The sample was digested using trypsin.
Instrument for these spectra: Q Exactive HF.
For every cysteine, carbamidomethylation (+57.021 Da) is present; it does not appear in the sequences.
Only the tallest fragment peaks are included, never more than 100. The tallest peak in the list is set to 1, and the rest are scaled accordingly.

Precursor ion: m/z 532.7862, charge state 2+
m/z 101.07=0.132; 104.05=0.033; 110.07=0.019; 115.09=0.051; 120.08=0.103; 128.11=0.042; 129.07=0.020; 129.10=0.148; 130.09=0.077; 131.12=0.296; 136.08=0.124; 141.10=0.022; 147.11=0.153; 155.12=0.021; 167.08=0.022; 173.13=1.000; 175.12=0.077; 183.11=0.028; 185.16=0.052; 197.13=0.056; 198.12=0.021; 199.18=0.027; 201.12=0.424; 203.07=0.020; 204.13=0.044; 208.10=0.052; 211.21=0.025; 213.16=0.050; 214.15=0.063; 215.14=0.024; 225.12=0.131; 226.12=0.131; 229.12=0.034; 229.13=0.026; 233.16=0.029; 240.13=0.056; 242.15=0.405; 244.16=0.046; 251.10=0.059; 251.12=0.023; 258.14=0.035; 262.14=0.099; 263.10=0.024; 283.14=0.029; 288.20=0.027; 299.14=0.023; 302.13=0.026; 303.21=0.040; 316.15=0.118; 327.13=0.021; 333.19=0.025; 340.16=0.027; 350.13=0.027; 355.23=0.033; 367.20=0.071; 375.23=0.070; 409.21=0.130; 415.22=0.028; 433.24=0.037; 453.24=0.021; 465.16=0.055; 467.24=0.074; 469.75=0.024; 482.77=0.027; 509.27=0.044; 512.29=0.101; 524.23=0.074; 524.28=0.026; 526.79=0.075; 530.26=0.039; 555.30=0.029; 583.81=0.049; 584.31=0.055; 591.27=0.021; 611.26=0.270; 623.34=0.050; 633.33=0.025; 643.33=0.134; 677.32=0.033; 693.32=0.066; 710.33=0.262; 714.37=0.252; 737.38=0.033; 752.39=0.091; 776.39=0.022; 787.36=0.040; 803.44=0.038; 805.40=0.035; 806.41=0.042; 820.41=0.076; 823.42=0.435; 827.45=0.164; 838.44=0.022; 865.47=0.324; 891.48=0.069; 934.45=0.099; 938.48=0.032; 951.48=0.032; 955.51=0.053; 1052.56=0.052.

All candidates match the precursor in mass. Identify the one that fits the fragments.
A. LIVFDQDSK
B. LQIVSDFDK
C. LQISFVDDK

Answer: B

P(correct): 99%
Interpreted peaks: 101.07 Q immonium, 120.08 F immonium, 129.10 y1-H2O+, 130.09 y1-NH3+, 147.11 y1+, 214.15 a2+, 225.12 b2-NH3+, 242.15 b2+, 262.14 y2+, 302.13 int VSD, 350.13 int SDF, 355.23 b3+, 409.21 y3+, 415.22 int IVSD, 465.16 int SDFD, 467.24 y8-H2O++, 524.23 y4+, 611.26 y5+, 710.33 y6+, 805.40 y7-H2O+, 823.42 y7+, 934.45 y8-NH3+, 951.48 y8+
Looks chimeric with: TVDIGGPQLAMHSIR (3+, m/z 532.28): 175.12 y1+, 201.12 b2+, 288.20 y2+, 316.15 b3+, 375.23 y3+, 512.29 y4+, 643.33 y5+, 714.37 y6+, 827.45 y7+, 955.51 y8+, 1052.56 y9+